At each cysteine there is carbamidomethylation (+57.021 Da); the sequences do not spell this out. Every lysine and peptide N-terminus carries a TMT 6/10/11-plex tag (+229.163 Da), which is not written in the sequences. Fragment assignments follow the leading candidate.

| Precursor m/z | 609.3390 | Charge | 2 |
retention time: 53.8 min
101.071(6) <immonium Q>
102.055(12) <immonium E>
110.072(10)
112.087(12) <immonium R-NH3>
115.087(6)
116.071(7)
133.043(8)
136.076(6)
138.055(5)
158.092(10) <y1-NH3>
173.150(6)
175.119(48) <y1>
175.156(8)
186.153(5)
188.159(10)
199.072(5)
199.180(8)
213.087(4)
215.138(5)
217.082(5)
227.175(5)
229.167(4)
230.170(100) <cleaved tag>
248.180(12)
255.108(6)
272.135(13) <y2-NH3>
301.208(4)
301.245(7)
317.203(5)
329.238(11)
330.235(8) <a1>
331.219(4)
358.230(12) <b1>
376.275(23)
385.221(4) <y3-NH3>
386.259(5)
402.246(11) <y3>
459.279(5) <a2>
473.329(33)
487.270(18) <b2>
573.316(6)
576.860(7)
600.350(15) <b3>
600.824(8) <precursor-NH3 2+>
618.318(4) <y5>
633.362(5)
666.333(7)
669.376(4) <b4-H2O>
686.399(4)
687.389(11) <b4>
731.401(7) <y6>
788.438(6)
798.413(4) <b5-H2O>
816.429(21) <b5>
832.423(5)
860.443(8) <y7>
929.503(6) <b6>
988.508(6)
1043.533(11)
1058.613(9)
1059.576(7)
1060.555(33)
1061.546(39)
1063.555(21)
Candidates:
1. QEISEINR (99%)
Explained intensity: 48% | Backbone bonds with an ion: 7 of 7 | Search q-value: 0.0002 | Protein match: IF rod domain-containing protein (F7D281) | Protein positions: 400-407 | Species: Equus caballus | Neutral mass: 1216.663 Da | Order taken from the database: none

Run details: Sample source (organism): Equus caballus. Conditions of this sample: material: saliva; mixed conditions: acute abdominal disease and healthy horses with pooled internal standard. Digestion was done with trypsin. The instrument was Q Exactive Plus.